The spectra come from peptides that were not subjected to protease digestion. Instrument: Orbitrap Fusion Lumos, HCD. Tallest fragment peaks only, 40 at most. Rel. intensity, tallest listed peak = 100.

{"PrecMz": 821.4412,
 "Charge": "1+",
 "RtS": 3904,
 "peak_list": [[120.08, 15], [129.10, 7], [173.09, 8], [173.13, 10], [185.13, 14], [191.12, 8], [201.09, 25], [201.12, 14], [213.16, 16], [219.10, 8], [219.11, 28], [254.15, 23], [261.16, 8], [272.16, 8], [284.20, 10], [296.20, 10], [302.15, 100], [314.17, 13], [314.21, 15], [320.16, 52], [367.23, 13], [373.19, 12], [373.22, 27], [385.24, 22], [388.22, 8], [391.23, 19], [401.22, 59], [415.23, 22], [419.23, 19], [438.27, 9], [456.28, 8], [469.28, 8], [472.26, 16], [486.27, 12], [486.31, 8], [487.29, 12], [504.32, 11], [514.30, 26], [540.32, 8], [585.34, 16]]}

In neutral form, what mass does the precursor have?
(m/z − 1.00728) × 1 = 820.434 Da.

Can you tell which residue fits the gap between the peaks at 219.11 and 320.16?
A residue mass of 101.05, that of threonine (T), matches the observed gap of 101.05.

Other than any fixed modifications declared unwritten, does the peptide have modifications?
Nope.

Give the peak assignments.
219.10 [y2 +EA] | 219.11 [b2 +FA] | 320.16 [b3 +T] | 419.23 [b4 +V] | 201.09 [y2-H2O] | 401.22 [b4-H2O] | 514.30 [b5-H2O] | 585.34 [b6-H2O] | 191.12 [a2] | 391.23 [a4] | 254.15 [internal-ATV-H2O] | 272.16 [internal-ATV] | 284.20 [internal-VLA] | 296.20 [internal-TVL-H2O] | 314.17 [internal-LAE] | 314.21 [internal-TVL] | 385.24 [internal-ATVL] | 120.08 [immonium F]

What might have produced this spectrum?
FATVLAEA, probability 0.98

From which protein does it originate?
S-adenosyl-L-methionine-dependent tRNA 4-demethylwyosine synthase TYW1B (TYW1B, Q6NUM6), residues 47 to 54; it is shared, with other genes numbering 1.

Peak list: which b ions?
b2, b3 and b4.

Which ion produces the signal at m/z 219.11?
The ion at m/z 219.11 is b2, corresponding to the first 2 residues (FA), charge 1+.

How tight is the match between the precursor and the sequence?
Compared with the calculated m/z (821.4403), the error amounts to +1.0 ppm.